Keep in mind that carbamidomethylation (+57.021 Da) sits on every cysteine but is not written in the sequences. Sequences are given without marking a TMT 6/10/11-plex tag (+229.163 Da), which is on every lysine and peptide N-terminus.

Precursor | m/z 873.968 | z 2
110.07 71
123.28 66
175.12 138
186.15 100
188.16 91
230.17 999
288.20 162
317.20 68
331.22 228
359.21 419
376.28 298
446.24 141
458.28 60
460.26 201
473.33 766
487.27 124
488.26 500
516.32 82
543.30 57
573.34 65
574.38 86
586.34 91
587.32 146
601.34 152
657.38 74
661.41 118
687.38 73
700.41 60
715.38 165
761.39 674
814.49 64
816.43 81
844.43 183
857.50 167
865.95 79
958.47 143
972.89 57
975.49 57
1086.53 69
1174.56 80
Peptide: EELNENQSTPK
Confidence in the match: 0.99
Mods: only the fixed ones; Calculated monoisotopic mass: 1745.9201 Da; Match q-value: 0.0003; Protein: Serine/threonine-protein kinase TAO1 (TAOK1, Q7L7X3); Measured neutral mass: 1745.921 Da; Order taken from the database: none
Fragment matches:
110.07 71 ?
123.28 66 ?
175.12 138 ?
186.15 100 ?
188.16 91 ?
230.17 999 intact tag
288.20 162 ?
317.20 68 ?
331.22 228 a1
359.21 419 b1
376.28 298 y1
446.24 141 ?
458.28 60 ?
460.26 201 a2
473.33 766 y2
487.27 124 ?
488.26 500 b2
516.32 82 ?
543.30 57 ?
573.34 65 a3
574.38 86 y3
586.34 91 ?
587.32 146 ?
601.34 152 b3
657.38 74 ?
661.41 118 y4
687.38 73 a4
700.41 60 ?
715.38 165 b4
761.39 674 ?
814.49 64 ?
816.43 81 a5
844.43 183 b5
857.50 167 ?
865.95 79 ?
958.47 143 b6
972.89 57 ?
975.49 57 ?
1086.53 69 b7
1174.56 80 ?

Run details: The sample was taken from Homo sapiens. Recorded for this sample: material: secretome (cell culture supernatant). enzyme=trypsin. The measurements were made on Q Exactive.